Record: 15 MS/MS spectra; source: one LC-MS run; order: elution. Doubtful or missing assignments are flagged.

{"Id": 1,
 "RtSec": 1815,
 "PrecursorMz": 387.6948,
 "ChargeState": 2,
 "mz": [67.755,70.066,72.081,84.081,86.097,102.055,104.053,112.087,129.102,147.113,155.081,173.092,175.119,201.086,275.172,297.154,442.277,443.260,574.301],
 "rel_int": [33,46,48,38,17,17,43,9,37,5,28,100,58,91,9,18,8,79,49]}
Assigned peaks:
imm. P: 70.07
imm. K-NH3: 84.08
imm. E: 102.06
imm. M: 104.05
y1-H2O: 129.10
y1: 147.11
a2: 173.09
b2: 201.09
y2: 275.17
int PAQ: 297.15
y4: 443.26
y5: 574.30
Putative peptide: AEMPAQK 80%
Precursor neutral mass: 773.375 Da

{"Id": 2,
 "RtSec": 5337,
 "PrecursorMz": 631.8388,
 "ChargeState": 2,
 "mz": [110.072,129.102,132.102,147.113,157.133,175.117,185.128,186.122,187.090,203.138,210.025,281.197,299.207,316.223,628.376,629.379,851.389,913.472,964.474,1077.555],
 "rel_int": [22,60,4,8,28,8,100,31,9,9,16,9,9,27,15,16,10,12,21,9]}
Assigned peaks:
y1-H2O: 129.10
y1: 147.11
b2: 186.12
b3-H2O: 281.20
b3: 299.21
y8: 851.39
y9: 964.47
y10: 1077.56
Putative peptide: GKLLDISATGC[Carbamidomethyl]K 85%
Mods: carbamidomethylation on C11
Monoisotopic mass: 1261.6700 Da
Explained intensity: 37%
From protein: Flagellar brake protein YcgR (ycgR, Q88EQ6)
Protein positions: 153-164
Precursor neutral mass: 1261.663 Da

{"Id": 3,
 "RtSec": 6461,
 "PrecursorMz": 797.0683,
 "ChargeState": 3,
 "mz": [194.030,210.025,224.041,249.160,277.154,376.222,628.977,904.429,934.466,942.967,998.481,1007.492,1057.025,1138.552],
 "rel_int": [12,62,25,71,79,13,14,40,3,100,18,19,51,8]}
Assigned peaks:
a2: 249.16
b2: 277.15
b3: 376.22
y16(2+): 942.97
y17-H2O(2+): 998.48
y17(2+): 1007.49
y18(2+): 1057.03
y19(2+): 1138.55
Putative peptide: IYVEPENIDKC[Carbamidomethyl]DHAMVSLKK 30%; or IYVEPENLDKC[Carbamidomethyl]DHAMVSLKK 30%
The sequence fits with Ile and with Leu.
Precursor neutral mass: 2388.183 Da

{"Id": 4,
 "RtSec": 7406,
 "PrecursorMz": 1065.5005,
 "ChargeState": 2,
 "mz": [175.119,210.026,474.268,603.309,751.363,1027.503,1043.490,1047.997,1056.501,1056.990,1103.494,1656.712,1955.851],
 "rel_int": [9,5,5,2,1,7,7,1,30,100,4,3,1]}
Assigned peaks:
y1: 175.12
y4: 474.27
y5: 603.31
y9: 1027.50
precursor-H2O(2+): 1056.50
precursor-NH3(2+): 1056.99
b9: 1103.49
Putative peptide: QMLQEMGREPTPEELGER 60%
Precursor neutral mass: 2128.986 Da

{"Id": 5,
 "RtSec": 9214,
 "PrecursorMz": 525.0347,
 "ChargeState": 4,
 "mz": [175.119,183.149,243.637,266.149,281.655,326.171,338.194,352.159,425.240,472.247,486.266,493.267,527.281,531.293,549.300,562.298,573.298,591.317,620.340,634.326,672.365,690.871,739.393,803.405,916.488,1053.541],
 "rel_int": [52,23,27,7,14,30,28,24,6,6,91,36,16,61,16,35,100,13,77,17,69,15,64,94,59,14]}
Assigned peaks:
y1: 175.12
y4(2+): 243.64
b5-H2O(2+): 266.15
int PID: 326.17
int DVH: 352.16
int PIDV: 425.24
y4: 486.27
y13(3+): 493.27
y9(2+): 527.28
b5-H2O: 531.29
b5: 549.30
int PIDVH: 562.30
y5: 573.30
b11(2+): 591.32
b6: 620.34
y11(2+): 634.33
y6: 672.37
y12(2+): 690.87
y13(2+): 739.39
y7: 803.41
y8: 916.49
y9: 1053.54
Putative peptide: KYGVTAPIDVHLMVSPVDR 99%
Mods: none
Monoisotopic mass: 2096.1088 Da
Explained intensity: 93%
From protein: Ribulose-phosphate 3-epimerase (rpe, Q88QS3)
Protein positions: 58-76
Precursor neutral mass: 2096.110 Da

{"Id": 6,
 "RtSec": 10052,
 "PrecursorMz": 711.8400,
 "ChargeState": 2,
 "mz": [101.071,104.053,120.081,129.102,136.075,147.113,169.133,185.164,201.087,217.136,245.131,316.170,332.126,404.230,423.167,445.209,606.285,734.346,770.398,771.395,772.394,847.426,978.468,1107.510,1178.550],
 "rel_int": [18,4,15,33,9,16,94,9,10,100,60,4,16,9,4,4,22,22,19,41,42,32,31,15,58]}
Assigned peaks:
imm. Q: 101.07
imm. M: 104.05
y1-H2O: 129.10
y1: 147.11
int AE: 201.09
a2: 217.14
b2: 245.13
b3: 316.17
int MAE: 332.13
y3: 404.23
b4: 445.21
y5: 606.29
y6: 734.35
y7: 847.43
y8: 978.47
y9: 1107.51
y10: 1178.55
Putative peptide: LMAEMLQSDWAK 70%; or LMAEMIQSDWAK 25%
The sequence fits with Ile and with Leu.
Precursor neutral mass: 1421.665 Da

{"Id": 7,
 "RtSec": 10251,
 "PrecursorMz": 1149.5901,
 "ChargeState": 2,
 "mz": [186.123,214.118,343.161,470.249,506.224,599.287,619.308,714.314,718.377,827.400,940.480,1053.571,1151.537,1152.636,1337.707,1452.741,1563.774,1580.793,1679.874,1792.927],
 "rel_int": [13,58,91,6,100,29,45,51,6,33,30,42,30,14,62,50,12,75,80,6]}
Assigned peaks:
a2: 186.12
b2: 214.12
b3: 343.16
y4: 470.25
b4: 506.22
y5: 599.29
b5: 619.31
y6: 714.31
b6: 718.38
y7: 827.40
y8: 940.48
y9: 1053.57
y10: 1152.64
y12: 1337.71
y13: 1452.74
y14-NH3: 1563.77
y14: 1580.79
y15: 1679.87
y16: 1792.93
Putative peptide: NVEYIVQDGQVLLIDEHTGR 99%
Mods: none
Monoisotopic mass: 2297.1652 Da
Explained intensity: 96%
From protein: Protein translocase subunit SecA (secA, Q88N69)
Protein positions: 323-342
Precursor neutral mass: 2297.166 Da

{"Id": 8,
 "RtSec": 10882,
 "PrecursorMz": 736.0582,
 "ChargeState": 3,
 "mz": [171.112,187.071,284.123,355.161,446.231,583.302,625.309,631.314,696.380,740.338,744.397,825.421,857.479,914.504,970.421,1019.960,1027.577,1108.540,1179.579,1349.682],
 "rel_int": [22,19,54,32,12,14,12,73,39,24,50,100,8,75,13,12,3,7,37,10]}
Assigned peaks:
int IG: 171.11
int GE: 187.07
int EPG: 284.12
int PGEA: 355.16
y5: 446.23
b5: 583.30
y7: 631.31
b6: 696.38
y8: 744.40
b7: 825.42
y9: 857.48
y10: 914.50
y11: 1027.58
b10: 1108.54
b11: 1179.58
b13: 1349.68
Putative peptide: HINFAIEPGEAIGIIGQNGAGK 90%
Mods: none
Monoisotopic mass: 2205.1542 Da
Explained intensity: 90%
From protein: Lipopolysaccharide ABC export system, ATP-binding protein (PP_1779, Q88LZ7)
Protein positions: 42-63
Precursor neutral mass: 2205.153 Da

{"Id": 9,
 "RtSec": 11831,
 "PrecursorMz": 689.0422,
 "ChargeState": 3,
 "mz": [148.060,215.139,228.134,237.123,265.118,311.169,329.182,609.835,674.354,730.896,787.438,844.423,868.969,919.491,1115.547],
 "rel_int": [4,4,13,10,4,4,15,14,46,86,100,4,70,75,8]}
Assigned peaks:
int IT: 215.14
b3: 228.13
int TY-CO: 237.12
int TY: 265.12
b4-H2O: 311.17
b4: 329.18
y10(2+): 609.84
y11(2+): 674.35
y12(2+): 730.90
y13(2+): 787.44
y14(2+): 868.97
y15(2+): 919.49
Putative peptide: GGITYLLEQEYGISLPRR 90%
Mods: none
Monoisotopic mass: 2064.1004 Da
Explained intensity: 97%
From protein: 2-isopropylmalate synthase (leuA, Q88P28)
Protein positions: 386-403
Precursor neutral mass: 2064.105 Da

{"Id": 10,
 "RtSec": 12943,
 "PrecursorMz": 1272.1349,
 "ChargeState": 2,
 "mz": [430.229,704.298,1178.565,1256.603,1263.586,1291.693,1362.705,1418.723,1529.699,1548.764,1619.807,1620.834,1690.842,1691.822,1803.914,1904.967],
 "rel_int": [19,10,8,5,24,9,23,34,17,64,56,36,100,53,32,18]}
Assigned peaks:
y4: 430.23
y10: 1178.57
y12: 1362.71
y14: 1548.76
y15: 1619.81
y16: 1690.84
y17: 1803.91
y18: 1904.97
Putative peptide: IYC[Carbamidomethyl]TTTIAAGEAIC[Carbamidomethyl]EALKFGPEK 90%
Mods: carbamidomethylation on C3 and carbamidomethylation on C14
Monoisotopic mass: 2542.2447 Da
Explained intensity: 63%
From protein: Carbamoyl phosphate synthase large chain (carB, Q88DU6)
Protein positions: 1037-1059
Precursor neutral mass: 2542.255 Da

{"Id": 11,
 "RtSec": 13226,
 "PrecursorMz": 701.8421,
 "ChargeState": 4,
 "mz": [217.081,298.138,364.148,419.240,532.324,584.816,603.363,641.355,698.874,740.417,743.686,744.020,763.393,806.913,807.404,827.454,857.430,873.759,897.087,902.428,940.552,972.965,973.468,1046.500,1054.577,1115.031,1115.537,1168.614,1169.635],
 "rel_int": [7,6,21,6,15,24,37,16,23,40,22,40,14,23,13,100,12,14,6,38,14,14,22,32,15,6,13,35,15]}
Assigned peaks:
int SE: 217.08
b3-H2O: 298.14
int SEF: 364.15
y3: 419.24
y4: 532.32
y10(2+): 584.82
y5: 603.36
y11(2+): 641.36
y12(2+): 698.87
y6: 740.42
y19(3+): 743.69
y19(3+) iso1: 744.02
y13(2+): 763.39
y14(2+): 806.91
y7: 827.45
y15(2+): 857.43
y23(3+): 902.43
y8: 940.55
y17(2+): 972.97
y17(2+) iso1: 973.47
y18(2+): 1046.50
y9: 1054.58
y19(2+): 1115.03
y19(2+) iso1: 1115.54
y10: 1168.61
Putative peptide: VSEFIHFAC[Carbamidomethyl]TSEDINNLSHALMLR 99%
Mods: carbamidomethylation on C9
Monoisotopic mass: 2803.3422 Da
Explained intensity: 92%
From protein: Adenylosuccinate lyase (purB, Q88FR7)
Protein positions: 113-136
Precursor neutral mass: 2803.339 Da

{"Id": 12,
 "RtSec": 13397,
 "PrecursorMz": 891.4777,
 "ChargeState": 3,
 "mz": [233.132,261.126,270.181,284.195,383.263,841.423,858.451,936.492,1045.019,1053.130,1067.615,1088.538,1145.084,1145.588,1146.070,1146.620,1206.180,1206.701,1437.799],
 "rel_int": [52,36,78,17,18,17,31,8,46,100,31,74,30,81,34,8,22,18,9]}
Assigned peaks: none
Putative peptide: no peptide assigned
Precursor neutral mass: 2671.411 Da

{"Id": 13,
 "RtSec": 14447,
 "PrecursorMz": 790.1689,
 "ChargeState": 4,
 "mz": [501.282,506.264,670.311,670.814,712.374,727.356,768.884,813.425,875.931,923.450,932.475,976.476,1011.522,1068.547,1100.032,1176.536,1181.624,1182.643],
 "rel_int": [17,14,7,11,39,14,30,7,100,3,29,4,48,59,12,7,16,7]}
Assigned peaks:
y4: 501.28
y9(2+): 506.26
y6: 712.37
b13(2+): 768.88
y7: 813.43
b15(2+): 875.93
b16(2+): 932.48
y9: 1011.52
y10: 1068.55
y11: 1181.62
Putative peptide: RLIKNDFMAAFNDVDLILGPTTPNPAWK 65%; or RLVKNDFMAAFNEVDIILGPTTPNPAWK 25%
The fragments do not clearly separate these candidates.
Precursor neutral mass: 3156.646 Da

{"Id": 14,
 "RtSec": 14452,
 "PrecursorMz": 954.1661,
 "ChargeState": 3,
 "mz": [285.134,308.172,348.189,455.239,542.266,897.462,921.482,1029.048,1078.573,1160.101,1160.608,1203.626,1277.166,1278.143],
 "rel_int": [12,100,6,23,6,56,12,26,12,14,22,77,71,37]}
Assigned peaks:
int HF: 285.13
b3: 308.17
y3: 348.19
b4: 455.24
b5: 542.27
y23(3+): 897.46
y18(2+): 1029.05
y19(2+): 1078.57
y20(2+): 1160.10
y20(2+) iso1: 1160.61
y21(2+): 1203.63
y22(2+): 1277.17
Putative peptide: VAHFSYVEEIDVTALEALRQQLNSK 90%
Mods: none
Monoisotopic mass: 2859.4767 Da
Explained intensity: 90%
Precursor neutral mass: 2859.476 Da

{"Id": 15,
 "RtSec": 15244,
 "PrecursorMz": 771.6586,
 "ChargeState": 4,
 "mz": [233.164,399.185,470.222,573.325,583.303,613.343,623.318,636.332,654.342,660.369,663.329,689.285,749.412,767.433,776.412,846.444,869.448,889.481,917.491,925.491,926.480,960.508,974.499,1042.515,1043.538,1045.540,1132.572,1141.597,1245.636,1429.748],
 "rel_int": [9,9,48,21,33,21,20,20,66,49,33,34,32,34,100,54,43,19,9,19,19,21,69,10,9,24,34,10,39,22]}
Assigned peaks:
y5: 573.33
y6: 660.37
y7: 846.44
y8: 917.49
y9: 974.50
b11: 1042.52
y10: 1045.54
y11: 1132.57
b12: 1141.60
y12: 1245.64
Putative peptide: GRVTGVQTADGVLAADEVVLSAGAWSGDLLR 90%
Mods: none
Monoisotopic mass: 3082.6047 Da
Explained intensity: 34%
From protein: Glycine oxidase (thiO, Q88Q83)
Protein positions: 181-211
Precursor neutral mass: 3082.605 Da

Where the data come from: Species sampled: Pseudomonas putida KT2440. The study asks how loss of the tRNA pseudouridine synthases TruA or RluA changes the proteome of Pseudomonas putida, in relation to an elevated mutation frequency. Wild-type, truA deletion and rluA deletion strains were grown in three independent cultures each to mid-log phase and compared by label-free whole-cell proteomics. Conditions of this sample: strain: PaW85 (KT2440 isogenic); material: whole cells; genotype: truA deletion; medium: M9 glucose + casamino acids; time: mid-log phase. The protease here was trypsin. Instrument | LTQ Orbitrap XL.